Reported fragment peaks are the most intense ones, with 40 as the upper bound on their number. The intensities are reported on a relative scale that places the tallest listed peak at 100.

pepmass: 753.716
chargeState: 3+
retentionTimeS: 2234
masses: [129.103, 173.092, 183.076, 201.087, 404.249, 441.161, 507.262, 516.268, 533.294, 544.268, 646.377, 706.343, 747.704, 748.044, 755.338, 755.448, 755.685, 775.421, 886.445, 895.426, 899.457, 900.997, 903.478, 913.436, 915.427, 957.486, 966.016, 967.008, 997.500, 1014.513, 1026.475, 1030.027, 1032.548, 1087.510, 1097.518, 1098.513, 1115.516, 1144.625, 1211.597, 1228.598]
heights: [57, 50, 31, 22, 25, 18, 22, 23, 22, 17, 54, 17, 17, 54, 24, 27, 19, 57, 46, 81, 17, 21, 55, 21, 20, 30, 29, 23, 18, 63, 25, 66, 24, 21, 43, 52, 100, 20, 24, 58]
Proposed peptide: EAEELARNMAIQQELEKEK - 0.99
Molecular formula: C94H159N27O35S
Cleavages seen: 9 of 18
Source protein: STAM-binding protein (STAMBP, O95630)
Taxon: Homo sapiens
Peak identities:
404.249: y3
533.294: y4
646.377: y5
775.421: y6
903.478: y7
516.268: y8++
1144.625: y9
1030.027: y17++
201.087: b2
913.436: b8
1115.516: b10
1228.598: b11
129.103: y1-H2O
886.445: y7-NH3
1014.513: y8-NH3
507.262: y8-H2O++
183.076: b2-H2O
441.161: b4-H2O
895.426: b8-H2O
1026.475: b9-H2O
1097.518: b10-H2O
173.092: a2
747.704: p-H2O+++
748.044: p-NH3+++
1098.513: b10-H2O 13C

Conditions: Species sampled: Homo sapiens. enzyme=trypsin. How were the ions fragmented? By HCD.